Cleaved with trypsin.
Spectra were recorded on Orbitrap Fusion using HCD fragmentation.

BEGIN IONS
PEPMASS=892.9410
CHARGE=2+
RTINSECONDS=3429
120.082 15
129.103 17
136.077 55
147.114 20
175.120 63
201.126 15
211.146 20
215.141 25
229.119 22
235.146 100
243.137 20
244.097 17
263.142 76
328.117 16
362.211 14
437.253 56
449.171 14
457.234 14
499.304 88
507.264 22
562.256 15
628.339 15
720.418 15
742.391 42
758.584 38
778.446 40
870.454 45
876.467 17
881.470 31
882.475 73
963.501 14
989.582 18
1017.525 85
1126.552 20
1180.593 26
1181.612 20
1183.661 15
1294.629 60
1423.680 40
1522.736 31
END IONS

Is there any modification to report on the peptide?
The answer is no.

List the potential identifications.
YVVENYFQNEPVQR, 99%

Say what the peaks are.
175.120 (y1), 499.304 (y4), 628.339 (y5), 742.391 (y6), 870.454 (y7), 1017.525 (y8), 1180.593 (y9), 1294.629 (y10), 1423.680 (y11), 1522.736 (y12), 263.142 (b2), 362.211 (b3), 235.146 (a2), 201.126 (internal VE-28), 229.119 (internal VE), 244.097 (internal EN), 120.082 (imm F), 136.077 (imm Y)

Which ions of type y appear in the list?
y1, y4, y5, y6, y7, y8, y9, y10, y11 and y12.